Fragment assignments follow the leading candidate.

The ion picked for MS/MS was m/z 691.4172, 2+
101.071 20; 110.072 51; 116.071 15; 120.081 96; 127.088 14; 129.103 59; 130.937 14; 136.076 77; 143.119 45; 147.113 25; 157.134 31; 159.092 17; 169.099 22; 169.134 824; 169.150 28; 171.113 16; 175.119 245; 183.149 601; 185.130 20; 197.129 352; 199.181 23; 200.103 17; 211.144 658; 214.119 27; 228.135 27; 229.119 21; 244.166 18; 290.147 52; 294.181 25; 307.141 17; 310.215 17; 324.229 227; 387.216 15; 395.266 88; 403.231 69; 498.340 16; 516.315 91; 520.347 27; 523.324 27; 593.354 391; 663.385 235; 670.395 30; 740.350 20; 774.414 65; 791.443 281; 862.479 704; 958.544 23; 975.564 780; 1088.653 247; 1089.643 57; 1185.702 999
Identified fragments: {"175.119": "y1", "290.147": "y2", "403.231": "y3", "516.315": "y4", "663.385": "y5", "791.443": "y6", "862.479": "y7", "975.564": "y8", "1088.653": "y9", "1185.702": "y10", "593.354": "y10²⁺", "197.129": "b2", "294.181": "b3", "520.347": "b5", "774.414": "y6-NH3", "387.216": "y6-H2O²⁺", "958.544": "y8-NH3", "169.134": "a2", "157.134": "internal-LA-CO", "183.149": "internal-PL-CO", "185.130": "internal-LA", "200.103": "internal-AQ", "211.144": "internal-PL", "229.119": "internal-ID", "310.215": "internal-VPL", "324.229": "internal-PLL", "395.266": "internal-PLLA", "523.324": "internal-PLLAQ", "670.395": "internal-PLLAQF", "101.071": "imm Q", "120.081": "imm F"}
Best match: PVPLLAQFLIDR (0.99)
PTMs: none
Molecular formula: C66H108N16O16
Cleavages seen: 10 of 11
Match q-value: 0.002
Precursor neutral mass: 1380.820 Da
Residues the ladder does not order: P1-V2

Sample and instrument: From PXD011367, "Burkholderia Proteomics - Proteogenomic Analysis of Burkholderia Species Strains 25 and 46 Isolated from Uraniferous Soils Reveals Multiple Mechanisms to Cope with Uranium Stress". The sample was taken from Burkholderia sp. H5.7(2011). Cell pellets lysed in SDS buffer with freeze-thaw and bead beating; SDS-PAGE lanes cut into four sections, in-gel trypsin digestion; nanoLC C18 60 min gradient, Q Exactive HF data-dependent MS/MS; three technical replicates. Experimental condition: strain: SRS-46; genome: SAMN08567954; material: cells; treatment: untreated (no uranium); dose: 0 µM uranium; time: 1 day; medium: 4 M medium with 0.04% yeast extract. Cleavage enzyme: trypsin.